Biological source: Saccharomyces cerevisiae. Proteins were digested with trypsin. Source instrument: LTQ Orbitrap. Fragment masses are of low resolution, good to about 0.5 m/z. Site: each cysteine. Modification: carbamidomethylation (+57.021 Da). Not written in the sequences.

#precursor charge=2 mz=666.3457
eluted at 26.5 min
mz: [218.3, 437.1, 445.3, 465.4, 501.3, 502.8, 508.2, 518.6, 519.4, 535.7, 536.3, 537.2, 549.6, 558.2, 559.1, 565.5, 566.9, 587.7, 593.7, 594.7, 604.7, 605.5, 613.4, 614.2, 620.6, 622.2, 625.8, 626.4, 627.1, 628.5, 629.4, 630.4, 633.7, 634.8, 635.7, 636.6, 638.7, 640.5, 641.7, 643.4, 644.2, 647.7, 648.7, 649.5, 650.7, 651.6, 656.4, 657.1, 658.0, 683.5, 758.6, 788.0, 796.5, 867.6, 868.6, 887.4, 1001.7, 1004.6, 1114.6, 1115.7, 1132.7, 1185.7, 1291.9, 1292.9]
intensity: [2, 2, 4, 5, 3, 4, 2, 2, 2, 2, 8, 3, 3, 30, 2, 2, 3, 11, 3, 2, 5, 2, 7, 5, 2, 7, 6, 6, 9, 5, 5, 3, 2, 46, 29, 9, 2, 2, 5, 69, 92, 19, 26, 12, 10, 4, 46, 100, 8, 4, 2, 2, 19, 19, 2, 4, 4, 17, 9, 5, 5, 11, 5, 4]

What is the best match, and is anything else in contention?
AQQHAFGFNIAK [0.99]

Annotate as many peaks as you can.
218.3 is y(2); 445.3 is y(4); 649.5 is y(6); 796.5 is y(7); 867.6 is y(8); 1004.6 is y(9); 502.8 is y(9)^2+; 1132.7 is y(10); 566.9 is y(10)^2+; 465.4 is b(4); 536.3 is b(5); 683.5 is b(6); 887.4 is b(8); 1001.7 is b(9); 1114.6 is b(10); 1185.7 is b(11); 657.1 is prec-18^2+; 537.2 is b(5) isotope; 868.6 is y(8) isotope